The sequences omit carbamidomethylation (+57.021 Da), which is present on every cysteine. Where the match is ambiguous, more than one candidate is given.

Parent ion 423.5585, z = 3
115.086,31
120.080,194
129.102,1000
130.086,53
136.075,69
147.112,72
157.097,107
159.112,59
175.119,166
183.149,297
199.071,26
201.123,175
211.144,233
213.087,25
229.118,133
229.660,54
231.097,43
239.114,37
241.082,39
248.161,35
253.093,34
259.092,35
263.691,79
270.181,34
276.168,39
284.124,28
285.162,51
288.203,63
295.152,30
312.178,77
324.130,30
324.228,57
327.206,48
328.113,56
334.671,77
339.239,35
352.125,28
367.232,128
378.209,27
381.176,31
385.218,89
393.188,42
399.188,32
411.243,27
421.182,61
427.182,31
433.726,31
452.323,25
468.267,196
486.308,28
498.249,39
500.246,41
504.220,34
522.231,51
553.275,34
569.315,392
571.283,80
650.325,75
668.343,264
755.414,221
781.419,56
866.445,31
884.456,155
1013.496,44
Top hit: GVVEESVTGVHR
Est. probability: 99%
Modified residues: none
Molecular formula: C53H89N17O19
Matched intensity: 51%
Observed mass: 1267.654 Da
Stretches of unproven order: G1-V2, S6-V7
Assignments:
m/z 129.102: a2
m/z 157.097: b2
m/z 175.119: y1
m/z 201.123: internal VT
m/z 229.118: internal VE
m/z 231.097: internal EE-CO
m/z 241.082: internal EE-H2O
m/z 259.092: internal EE
m/z 285.162: y5 2+
m/z 295.152: y2-NH3
m/z 312.178: y2
m/z 378.209: y7 2+
m/z 411.243: y3
m/z 433.726: y8-H2O 2+
m/z 468.267: y4
m/z 498.249: y9-H2O 2+
m/z 569.315: y5
m/z 755.414: y7
m/z 866.445: y8-H2O
m/z 884.456: y8
m/z 1013.496: y9

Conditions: Recorded for this sample: organism: Dichocoenia stokesii; material: coral nubbin (tissue with skeleton). Digest: trypsin. Spectra were acquired on Orbitrap Fusion Lumos.